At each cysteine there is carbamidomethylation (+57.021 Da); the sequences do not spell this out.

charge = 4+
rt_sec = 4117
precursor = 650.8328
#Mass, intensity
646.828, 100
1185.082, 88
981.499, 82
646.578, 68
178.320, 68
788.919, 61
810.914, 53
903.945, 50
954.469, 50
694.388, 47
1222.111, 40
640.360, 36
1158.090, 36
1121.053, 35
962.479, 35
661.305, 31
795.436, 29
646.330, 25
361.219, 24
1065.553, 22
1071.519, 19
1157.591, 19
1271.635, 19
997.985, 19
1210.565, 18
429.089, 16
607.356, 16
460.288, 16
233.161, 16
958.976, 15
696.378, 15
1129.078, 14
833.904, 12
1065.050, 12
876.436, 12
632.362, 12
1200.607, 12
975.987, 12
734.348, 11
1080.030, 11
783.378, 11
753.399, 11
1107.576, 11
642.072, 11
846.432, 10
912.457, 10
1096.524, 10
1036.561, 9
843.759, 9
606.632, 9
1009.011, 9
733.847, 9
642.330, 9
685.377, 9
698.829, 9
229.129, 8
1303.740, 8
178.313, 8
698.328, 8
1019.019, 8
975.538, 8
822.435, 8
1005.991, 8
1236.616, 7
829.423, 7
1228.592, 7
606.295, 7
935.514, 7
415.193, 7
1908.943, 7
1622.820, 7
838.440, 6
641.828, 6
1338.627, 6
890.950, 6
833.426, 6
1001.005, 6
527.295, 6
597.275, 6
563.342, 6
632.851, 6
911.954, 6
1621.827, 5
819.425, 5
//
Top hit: KSQVFSTADDNQGAVTIHVLQGER
Conf.: 99%
PTMs: none
Molecular formula: C110H178N34O39
Precursor error: +1.2 ppm
Backbone bonds with an ion: 21 of 23
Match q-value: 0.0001
Assigned peaks: 640.360 = y12^2, 876.436 = y16^2, 911.954 = y17^2, 962.479 = y18^2, 1005.991 = y19^2, 1236.616 = y23^2, 685.377 = z6, 822.435 = z7, 935.514 = z8, 1036.561 = z9, 696.378 = z13^2, 753.399 = z14^2, 810.914 = z15^2, 903.945 = z17^2, 954.469 = z18^2, 997.985 = z19^2, 1071.519 = z20^2, 1121.053 = z21^2, 1185.082 = z22^2, 1228.592 = z23^2, 597.275 = b11^2, 661.305 = b12^2, 233.161 = c2, 361.219 = c3, 460.288 = c4, 607.356 = c5, 694.388 = c6, 795.436 = c7, 981.499 = c9, 1096.524 = c10, 1210.565 = c11, 1338.627 = c12, 698.328 = c13^2, 733.847 = c14^2, 783.378 = c15^2, 833.904 = c16^2, 958.976 = c18^2, 1065.050 = c20^2, 1157.591 = c22^2, 1222.111 = c23^2, 1621.827 = z15+H, 1908.943 = z18+H, 646.330 = prec-H2O^4, 646.578 = prec-NH3^4, 646.828 = prec-NH3^4 M+1, 698.829 = c13^2 M+1, 734.348 = c14^2 M+1, 912.457 = y17^2 M+1, 1065.553 = c20^2 M+1, 1158.090 = c22^2 M+1, 1622.820 = z15+H M+1

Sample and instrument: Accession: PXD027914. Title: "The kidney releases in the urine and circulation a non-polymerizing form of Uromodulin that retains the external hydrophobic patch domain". The sample: organism: Homo sapiens; method: Orbitrap Fusion Lumos, trypsin digest, EThcD. The proteins underwent trypsin digestion. Ion dissociation was performed by EThcD.